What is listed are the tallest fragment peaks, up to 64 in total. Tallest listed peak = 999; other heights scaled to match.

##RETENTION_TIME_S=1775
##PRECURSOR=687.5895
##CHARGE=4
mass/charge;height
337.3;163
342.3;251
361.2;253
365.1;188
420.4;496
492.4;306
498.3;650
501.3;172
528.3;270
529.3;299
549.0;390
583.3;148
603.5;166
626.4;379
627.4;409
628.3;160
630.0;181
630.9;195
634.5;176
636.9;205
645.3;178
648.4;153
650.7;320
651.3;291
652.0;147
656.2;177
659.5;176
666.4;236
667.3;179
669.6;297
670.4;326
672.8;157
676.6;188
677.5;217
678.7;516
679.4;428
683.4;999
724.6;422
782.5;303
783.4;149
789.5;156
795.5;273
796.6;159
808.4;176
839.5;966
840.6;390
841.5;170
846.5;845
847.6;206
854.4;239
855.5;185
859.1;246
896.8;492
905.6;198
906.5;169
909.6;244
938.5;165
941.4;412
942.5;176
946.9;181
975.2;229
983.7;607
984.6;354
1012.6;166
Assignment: IGGHYVTTGYNHASSYTVGVGQHVSR
Probability correct: 99%
Modified residues: none; Elemental formula: C120H179N37O38; Calculated monoisotopic mass: 2746.3212 Da; Mass error: +2.8 ppm; Explained intensity: 40%; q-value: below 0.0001; Residues the ladder does not order: I1-Y5, T7-H12, A13-T17, V24-R26
Matched peaks: {"a4": 337.3, "y6²⁺": 342.3, "y3": 361.2, "y8²⁺": 420.4, "y4": 498.3, "b5": 528.3, "y5": 626.4, "b6": 627.4, "b6 13C": 628.3, "y6-NH3": 666.4, "y6": 683.4, "y14²⁺": 724.6, "y7": 782.5, "y7 13C": 783.4, "y8": 839.5, "y8 13C": 840.6, "b17²⁺": 905.6, "y9": 938.5, "b19²⁺": 983.7}

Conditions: Derived from Cutibacterium granulosum DSM 20700. Digestion was done with trypsin. Instrument used: Orbitrap Fusion Lumos. Fragmentation used: CID. Fragment tolerance: 0.5 m/z.